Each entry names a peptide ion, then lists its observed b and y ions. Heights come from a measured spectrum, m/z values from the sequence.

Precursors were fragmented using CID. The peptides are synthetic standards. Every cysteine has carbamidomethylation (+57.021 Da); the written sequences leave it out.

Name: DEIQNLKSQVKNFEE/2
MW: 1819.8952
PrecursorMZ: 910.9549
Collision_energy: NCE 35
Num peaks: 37
277.103 6 y2
358.161 14 b3
421.224 1 b7^2
424.171 8 y3
447.222 1 y7^2
486.219 9 b4
528.770 2 b9^2
538.214 17 y4
578.304 2 b10^2
600.262 22 b5
611.327 1 y10^2
642.351 12 b11^2
666.309 100 y5
668.349 18 y11^2
699.373 48 b12^2
713.346 90 b6
732.378 26 y12^2
765.378 47 y6
772.907 30 b13^2
788.920 63 y13^2
837.428 75 b14^2
841.441 7 b7
853.441 88 y14^2
893.436 73 y7
928.473 17 b8
980.468 99 y8
1056.532 34 b9
1108.563 85 y9
1155.600 89 b10
1221.647 32 y10
1283.695 58 b11
1335.690 37 y11
1397.738 9 b12
1463.749 8 y12
1544.807 5 b13
1576.833 1 y13
1673.849 1 b14

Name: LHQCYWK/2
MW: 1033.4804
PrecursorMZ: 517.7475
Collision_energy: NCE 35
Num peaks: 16
147.113 1 y1
251.150 53 b2
270.123 1 b4^2
333.192 6 y2
351.655 1 b5^2
379.209 8 b3
392.676 1 y5^2
444.695 1 b6^2
461.205 99 y6^2
496.255 3 y3
539.240 1 b4
656.286 17 y4
702.303 8 b5
784.345 100 y5
888.382 14 b6
921.404 3 y6

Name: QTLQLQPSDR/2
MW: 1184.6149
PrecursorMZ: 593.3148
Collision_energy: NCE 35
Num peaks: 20
175.119 1 y1
230.114 2 b2
290.146 1 y2
343.198 2 b3
377.178 1 y3
422.220 1 y7^2
471.256 2 b4
474.231 56 y4
478.762 1 y8^2
529.285 1 y9^2
584.340 100 b5
602.289 13 y5
712.399 11 b6
715.373 8 y6
809.452 1 b7
843.432 4 y7
896.484 1 b8
956.516 4 y8
1011.511 1 b9
1057.564 1 y9

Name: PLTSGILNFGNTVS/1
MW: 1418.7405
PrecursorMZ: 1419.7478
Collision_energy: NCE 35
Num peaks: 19
420.209 1 y4
456.245 2 b5
477.230 1 y5
569.329 12 b6
624.299 3 y6
682.413 19 b7
738.342 7 y7
796.456 26 b8
851.426 10 y8
943.525 36 b9
964.510 4 y9
1000.546 5 b10
1021.531 5 y10
1108.563 7 y11
1114.589 36 b11
1209.611 9 y12
1215.637 33 b12
1314.705 100 b13
1322.695 1 y13

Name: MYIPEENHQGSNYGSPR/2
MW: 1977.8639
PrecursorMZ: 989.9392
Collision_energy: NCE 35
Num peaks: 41
295.111 2 b2
359.204 1 y3
408.195 2 b3
416.225 4 y4
483.225 1 y9^2
505.248 1 b4
507.721 1 b8^2
551.755 1 y10^2
579.289 4 y5
600.261 1 b10^2
608.776 2 y11^2
634.291 1 b5
643.777 1 b11^2
673.298 3 y12^2
693.331 3 y6
737.819 2 y13^2
763.333 2 b6
780.363 4 y7
782.330 1 b13^2
786.345 100 y14^2
810.841 1 b14^2
837.385 20 y8
842.887 16 y15^2
877.376 1 b7
924.419 3 y16^2
965.444 15 y9
1014.435 5 b8
1102.502 11 y10
1142.494 7 b9
1199.515 3 b10
1216.545 11 y11
1286.547 1 b11
1345.588 6 y12
1400.590 2 b12
1474.631 2 y13
1563.653 2 b13
1571.683 25 y14
1620.675 1 b14
1684.767 1 y15
1707.707 2 b15
1804.760 1 b16

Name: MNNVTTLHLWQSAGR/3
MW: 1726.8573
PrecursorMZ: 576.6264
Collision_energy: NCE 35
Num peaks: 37
175.119 1 y1
232.140 1 y2
246.091 8 b2
259.638 1 y5^2
303.178 1 y3
352.677 1 y6^2
360.134 5 b3
390.210 11 y4
409.219 2 y7^2
456.224 3 b8^2
459.202 9 b4
477.749 7 y8^2
512.766 3 b9^2
518.268 6 y5
534.291 6 y9^2
560.250 4 b5
584.815 6 y10^2
605.805 1 b10^2
635.339 100 y11^2
661.297 3 b6
669.835 5 b11^2
684.873 30 y12^2
704.347 8 y6
713.351 2 b12^2
741.894 75 y13^2
774.381 1 b7
777.380 1 b14^2
798.916 42 y14^2
817.432 4 y7
911.440 1 b8
954.490 1 y8
1024.524 1 b9
1067.574 1 y9
1168.622 1 y10
1210.604 1 b10
1269.670 1 y11
1338.662 1 b11

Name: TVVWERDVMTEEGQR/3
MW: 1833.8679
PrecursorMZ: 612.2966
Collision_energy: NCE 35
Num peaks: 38
175.119 1 y1
201.123 8 b2
245.124 1 y4^2
300.192 6 b3
303.178 2 y2
309.646 1 y5^2
360.170 16 y6^2
360.199 16 y3
386.211 1 b6^2
425.690 6 y7^2
443.725 4 b7^2
475.224 1 y8^2
486.271 2 b4
489.242 16 y4
493.259 11 b8^2
532.737 2 y9^2
558.779 10 b9^2
610.788 1 y10^2
615.314 1 b5
618.284 4 y5
673.824 7 b11^2
675.309 9 y11^2
719.332 20 y6
738.345 9 b12^2
766.856 3 b13^2
768.349 33 y12^2
771.415 1 b6
817.883 100 y13^2
830.885 2 b14^2
850.372 11 y7
867.417 1 y14^2
886.442 4 b7
949.441 1 y8
985.510 7 b8
1064.468 1 y9
1116.551 4 b9
1217.598 1 b10
1346.641 1 b11

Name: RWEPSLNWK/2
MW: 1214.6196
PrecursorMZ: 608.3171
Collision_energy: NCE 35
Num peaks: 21
285.145 1 b4^2
324.179 1 y5^2
333.192 21 y2
343.188 6 b2
385.203 4 b6^2
437.227 1 y7^2
442.225 2 b7^2
447.235 13 y3
472.230 53 b3
530.267 1 y8^2
535.264 10 b8^2
560.319 4 y4
569.283 3 b4
647.351 2 y5
656.315 11 b5
744.404 44 y6
769.399 38 b6
873.446 3 y7
883.442 100 b7
1059.526 10 y8
1069.521 44 b8

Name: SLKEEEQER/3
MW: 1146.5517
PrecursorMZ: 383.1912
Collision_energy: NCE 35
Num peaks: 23
152.584 1 y2^2
165.113 1 b3^2
175.119 16 y1
201.123 22 b2
216.614 4 y3^2
281.135 3 y4^2
294.155 6 b5^2
304.162 14 y2
329.218 8 b3
358.677 26 b6^2
410.178 4 y6^2
422.706 12 b7^2
432.220 23 y3
458.261 14 b4
474.225 100 y7^2
487.227 9 b8^2
530.767 15 y8^2
561.263 4 y4
587.304 4 b5
690.305 1 y5
716.346 2 b6
819.348 1 y6
844.405 1 b7

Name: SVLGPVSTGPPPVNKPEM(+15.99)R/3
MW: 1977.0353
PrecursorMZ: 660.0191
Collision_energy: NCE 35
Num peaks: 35
187.108 2 b2
226.102 3 y3^2
274.628 1 y4^2
300.192 5 b3
322.154 2 y2
357.213 5 b4
445.232 8 y7^2
451.197 1 y3
454.266 2 b5
542.284 6 y9^2
548.250 7 y4
553.334 8 b6
590.811 27 y10^2
619.322 19 y11^2
640.366 7 b7
669.845 15 y12^2
713.361 25 y13^2
741.414 5 b8
764.430 2 b16^2
790.388 3 y6
798.436 2 b9
811.422 41 y15^2
828.951 1 b17^2
839.933 63 y16^2
889.456 4 y7
895.488 2 b10
896.475 100 y17^2
902.469 5 b18^2
986.509 1 y8
992.541 1 b11
1083.562 1 y9
1180.614 1 y10
1188.662 2 b13
1237.636 1 y11
1302.705 1 b14

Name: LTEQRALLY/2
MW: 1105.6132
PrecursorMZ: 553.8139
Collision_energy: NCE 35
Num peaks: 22
182.081 21 y1
215.139 6 b2
295.165 51 y2
318.197 1 y5^2
344.182 3 b3
350.193 1 b6^2
382.227 1 y6^2
406.735 23 b7^2
408.249 3 y3
446.748 6 y7^2
463.277 71 b8^2
472.240 5 b4
479.286 3 y4
497.272 4 y8^2
628.341 8 b5
635.388 5 y5
699.378 11 b6
763.446 9 y6
812.462 100 b7
892.489 18 y7
925.547 49 b8
993.536 2 y8

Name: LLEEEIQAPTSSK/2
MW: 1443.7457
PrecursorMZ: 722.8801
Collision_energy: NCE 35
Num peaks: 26
227.175 4 b2
234.145 2 y2
295.661 1 y6^2
321.177 4 y3
356.218 6 b3
416.232 1 y8^2
422.225 3 y4
485.261 9 b4
519.277 88 y5
545.275 1 y10^2
590.314 100 y6
609.796 12 y11^2
614.303 25 b5
666.338 3 y12^2
727.387 5 b6
831.457 38 y8
855.446 47 b7
926.483 52 b8
960.500 16 y9
1023.536 2 b9
1089.542 22 y10
1124.583 5 b10
1211.615 6 b11
1218.585 20 y11
1298.647 4 b12
1331.669 1 y12

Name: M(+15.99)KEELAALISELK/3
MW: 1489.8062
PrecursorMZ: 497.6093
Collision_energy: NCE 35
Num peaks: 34
147.113 2 y1
195.123 1 y3^2
203.094 1 b3^2
260.197 6 y2
276.138 1 b2
295.181 5 y5^2
324.157 3 b5^2
351.723 18 y6^2
359.676 15 b6^2
387.242 18 y7^2
389.239 14 y3
395.194 31 b7^2
405.180 2 b3
422.761 9 y8^2
451.736 100 b8^2
476.271 65 y4
479.303 38 y9^2
508.278 18 b9^2
534.223 2 b4
543.824 1 y10^2
551.794 22 b10^2
589.356 82 y5
608.345 3 y11^2
616.316 8 b11^2
647.307 7 b5
672.858 19 b12^2
702.440 26 y6
718.344 15 b6
773.477 12 y7
789.381 25 b7
844.514 2 y8
902.465 11 b8
957.598 1 y9
1015.549 1 b9